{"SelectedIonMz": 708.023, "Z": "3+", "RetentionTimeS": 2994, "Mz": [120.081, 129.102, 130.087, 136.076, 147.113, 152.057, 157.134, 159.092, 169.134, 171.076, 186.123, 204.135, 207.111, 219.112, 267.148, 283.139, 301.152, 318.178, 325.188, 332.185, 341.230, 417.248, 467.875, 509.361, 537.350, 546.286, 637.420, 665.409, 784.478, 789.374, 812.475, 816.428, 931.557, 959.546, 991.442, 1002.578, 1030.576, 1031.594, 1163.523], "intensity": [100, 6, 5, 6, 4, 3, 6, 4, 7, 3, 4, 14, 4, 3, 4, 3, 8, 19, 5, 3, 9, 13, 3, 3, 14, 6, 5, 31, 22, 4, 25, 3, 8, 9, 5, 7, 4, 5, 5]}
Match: AIRPVQFFATSDNEEVNGK
Reliability: firm, 99%
Modified residues: none
Monoisotopic mass: 2121.0491 Da
Bond coverage: 13 of 18
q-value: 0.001
Source protein: Uncharacterized protein (FOB60_004631, A0A8X7NKM2)
Organism: Candida parapsilosis
Cleavage: one end was not made by the enzyme
Order taken from the database: A1-R3, P4-V5, S11-D12, N13-E14
Assignments: 120.081 -> Imm-F; 665.409 -> b6; 812.475 -> b7; 784.478 -> a7; 318.178 -> y3; 204.135 -> y2; 537.350 -> b5; 417.248 -> y4; 959.546 -> b8; 341.230 -> b3; 931.557 -> a8; 301.152 -> y3-NH3; 129.102 -> y1-H2O; 546.286 -> y5; 157.134 -> a2; 130.087 -> y1-NH3; 991.442 -> y9; 325.188 -> int. PVQ; 1163.523 -> y11; 147.113 -> y1; 1030.576 -> b9; 789.374 -> y7; 186.123 -> y2-H2O; 219.112 -> int. FA

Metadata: Digested with trypsin. Acquisition instrument: Q Exactive HF.